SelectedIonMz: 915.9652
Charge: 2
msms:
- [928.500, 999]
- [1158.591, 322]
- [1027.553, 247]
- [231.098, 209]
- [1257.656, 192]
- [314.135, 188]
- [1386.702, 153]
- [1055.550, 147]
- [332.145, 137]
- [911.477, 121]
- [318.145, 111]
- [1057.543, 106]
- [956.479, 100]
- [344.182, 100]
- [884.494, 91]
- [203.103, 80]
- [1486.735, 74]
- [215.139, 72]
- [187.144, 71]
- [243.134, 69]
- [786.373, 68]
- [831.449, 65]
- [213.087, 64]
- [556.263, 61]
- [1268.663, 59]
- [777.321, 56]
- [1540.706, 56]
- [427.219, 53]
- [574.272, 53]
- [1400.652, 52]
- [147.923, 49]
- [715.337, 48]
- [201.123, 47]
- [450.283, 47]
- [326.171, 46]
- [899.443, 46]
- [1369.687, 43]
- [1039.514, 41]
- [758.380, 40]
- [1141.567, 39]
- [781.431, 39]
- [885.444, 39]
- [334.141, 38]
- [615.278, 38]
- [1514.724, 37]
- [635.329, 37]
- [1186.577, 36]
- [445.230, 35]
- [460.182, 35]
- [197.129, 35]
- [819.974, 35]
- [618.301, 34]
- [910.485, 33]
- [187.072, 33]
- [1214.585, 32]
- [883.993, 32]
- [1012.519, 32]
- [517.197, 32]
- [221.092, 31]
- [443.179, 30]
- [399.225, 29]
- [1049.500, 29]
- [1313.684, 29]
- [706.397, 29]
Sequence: TETLEVTEPPVRQAGGF [very strong]
Theoretical neutral mass: 1829.9159 Da; Precursor mass error: -0.1 ppm; Intensity explained: 64%; Cleavages seen: 9 of 16; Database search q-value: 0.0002; From protein: Electron transfer flavoprotein subunit beta (etfb-1, Q9TXI4); Precursor neutral mass: 1829.916 Da; Specificity: one end was not made by the enzyme
Peaks accounted for:
187.144 → internal TL-CO
197.129 → internal PV
201.123 → internal VT
203.103 → a2
213.087 → b2-H2O
215.139 → internal TL
231.098 → b2
243.134 → internal LE
314.135 → b3-H2O
326.171 → internal ETL-H2O
332.145 → b3
344.182 → internal ETL
427.219 → b4-H2O
445.230 → b4
450.283 → internal PPVR
556.263 → b5-H2O
574.272 → b5
618.301 → y6-NH3
635.329 → y6
831.449 → y8
911.477 → y9-NH3
928.500 → y9
1057.543 → y10
1141.567 → y11-NH3
1158.591 → y11
1257.656 → y12
1369.687 → y13-NH3
1386.702 → y13

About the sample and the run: Origin (species): Caenorhabditis elegans. Experimental condition: strain: syp-4::ha(ie29); gfp::cosa-1(meIs8); genotype: HA-tagged SYP-4, GFP-tagged COSA-1; material: meiotic nuclei from germline; time: young adult (48 hours after L1); medium: peptone-enriched nematode growth medium with E. coli OP50; treatment: bait: anti-HA antibody (SYP-4::HA); extract: anti-HA immunoprecipitation, in-gel digestion. Peptides were generated by digestion with chymotrypsin.